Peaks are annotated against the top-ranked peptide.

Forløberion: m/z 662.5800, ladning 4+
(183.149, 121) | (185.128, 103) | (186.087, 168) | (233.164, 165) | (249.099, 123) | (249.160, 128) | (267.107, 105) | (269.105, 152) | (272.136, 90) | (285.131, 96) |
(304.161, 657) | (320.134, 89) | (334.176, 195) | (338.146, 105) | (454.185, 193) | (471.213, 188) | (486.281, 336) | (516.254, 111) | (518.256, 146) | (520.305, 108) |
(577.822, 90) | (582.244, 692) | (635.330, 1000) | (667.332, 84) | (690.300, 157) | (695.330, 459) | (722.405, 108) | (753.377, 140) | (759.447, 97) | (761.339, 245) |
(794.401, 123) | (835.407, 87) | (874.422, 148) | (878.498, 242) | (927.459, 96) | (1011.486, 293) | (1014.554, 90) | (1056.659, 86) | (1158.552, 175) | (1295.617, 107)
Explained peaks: 304.161: y_2, 518.256: y_4, 690.300: y_6, 761.339: y_7, 874.422: y_8, 1011.486: y_9, 1158.552: y_10, 1295.617: y_11, 753.377: y_13²⁺, 927.459: y_16²⁺, 269.105: b_2, 454.185: b_4, 582.244: b_5, 695.330: b_6, 794.401: b_7, 667.332: a_6, 185.128: internal LA, 186.087: internal GQ
Candidate peptides: {"HMGQQLVGQYPIHFHLAGDVDER": 0.99}
Modifications: none
Chemical formula: C117H175N35O34S
Taxon: Homo sapiens
Stretches of unproven order: H1-M2, G3-Q4, G8-Y10, P11-I12, G18-D19, V20-D21, E22-R23

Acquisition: Species sampled: Homo sapiens. Conditions of this sample: material: eutopic endometrial stromal cells; method: SILAC spike-in standard, Q Exactive LC-MS/MS. Proteolysis: trypsin. Fragmentation was carried out by HCD.